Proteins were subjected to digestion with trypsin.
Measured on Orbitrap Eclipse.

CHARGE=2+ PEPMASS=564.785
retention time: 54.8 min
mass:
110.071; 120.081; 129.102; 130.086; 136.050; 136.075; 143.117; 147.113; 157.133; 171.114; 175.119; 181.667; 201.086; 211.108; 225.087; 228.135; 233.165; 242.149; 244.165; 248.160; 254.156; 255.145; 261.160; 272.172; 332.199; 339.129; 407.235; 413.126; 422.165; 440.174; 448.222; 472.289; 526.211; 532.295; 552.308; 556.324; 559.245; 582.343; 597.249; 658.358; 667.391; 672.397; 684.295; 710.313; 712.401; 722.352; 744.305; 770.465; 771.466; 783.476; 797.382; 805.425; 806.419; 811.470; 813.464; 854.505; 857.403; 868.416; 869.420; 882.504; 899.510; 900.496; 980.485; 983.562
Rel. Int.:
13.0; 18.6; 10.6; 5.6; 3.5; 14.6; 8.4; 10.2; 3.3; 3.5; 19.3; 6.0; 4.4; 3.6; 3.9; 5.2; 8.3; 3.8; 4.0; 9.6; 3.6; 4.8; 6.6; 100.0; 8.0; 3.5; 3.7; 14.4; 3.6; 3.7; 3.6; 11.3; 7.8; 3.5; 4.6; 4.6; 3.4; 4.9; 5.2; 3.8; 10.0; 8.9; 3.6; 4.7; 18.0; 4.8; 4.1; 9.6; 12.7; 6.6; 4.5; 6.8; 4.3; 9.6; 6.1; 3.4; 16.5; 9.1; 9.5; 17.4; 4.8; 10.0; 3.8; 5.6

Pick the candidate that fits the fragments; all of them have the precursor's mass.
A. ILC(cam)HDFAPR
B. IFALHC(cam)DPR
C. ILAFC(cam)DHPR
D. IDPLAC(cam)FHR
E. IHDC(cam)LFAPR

B. b and y ions with a match: 3 for A, 9 for B, 4 for C, 1 for D and 4 for E.

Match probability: 99%
Annotated peaks:
y1	175.119
y2	272.172
y5	684.295
y6	797.382
y7	868.416
b2	261.160
b3	332.199
b5	582.343
b7	857.403
y2-NH3	255.145
a2	233.165
int. HC(cam)D	413.126
int. LHC(cam)D	526.211
immonium H	110.071
immonium F	120.081
y7 iso1	869.420